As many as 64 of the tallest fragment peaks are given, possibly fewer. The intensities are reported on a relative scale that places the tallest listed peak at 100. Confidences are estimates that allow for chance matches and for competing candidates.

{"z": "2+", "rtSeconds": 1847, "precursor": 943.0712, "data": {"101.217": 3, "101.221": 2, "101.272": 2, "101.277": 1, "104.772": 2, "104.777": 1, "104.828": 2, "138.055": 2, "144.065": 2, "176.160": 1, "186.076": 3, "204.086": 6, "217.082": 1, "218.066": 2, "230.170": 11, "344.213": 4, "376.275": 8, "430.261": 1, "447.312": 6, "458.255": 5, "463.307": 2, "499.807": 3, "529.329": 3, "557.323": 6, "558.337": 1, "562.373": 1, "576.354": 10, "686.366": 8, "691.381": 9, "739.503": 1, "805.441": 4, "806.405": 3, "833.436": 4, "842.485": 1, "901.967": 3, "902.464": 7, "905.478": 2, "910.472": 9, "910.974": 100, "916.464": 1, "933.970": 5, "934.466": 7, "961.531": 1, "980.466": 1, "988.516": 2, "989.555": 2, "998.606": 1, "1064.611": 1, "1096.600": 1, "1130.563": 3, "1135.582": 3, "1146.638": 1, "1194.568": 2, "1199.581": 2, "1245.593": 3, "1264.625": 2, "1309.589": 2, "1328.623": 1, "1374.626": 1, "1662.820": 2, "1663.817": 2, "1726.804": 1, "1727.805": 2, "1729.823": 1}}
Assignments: 230.170: whole tag; 376.275: y1; 739.503: y4; 1064.611: y7-H2O; 1146.638: b6
Peptide matches:
#1 (+229.16)-SK(+229.16)EDLDIHLK(+229.16) (60%)
Neutral mass: 1884.128 Da
Probably mixed in: (+229.16)-NNVEFM(+15.99)VDDEAK(+229.16), 2+, precursor 942.97. Ions: 447.312: y2; 458.255: b2; 557.323: b3; 576.354: y3; 686.366: b4; 691.381: y4; 806.405: y5; 833.436: b5; 905.478: y6; 980.466: b6; 1194.568: b8; 1199.581: y8; 1309.589: b9; 1328.623: y9

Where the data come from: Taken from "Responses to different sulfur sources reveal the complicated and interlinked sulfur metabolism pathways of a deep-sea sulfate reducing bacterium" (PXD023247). This sample is of Oceanidesulfovibrio marinus origin. The sample: run type: fraction series; strain: CS1; material: cells. The peptides come from proteins digested with trypsin. Instrument: Q Exactive Plus, HCD.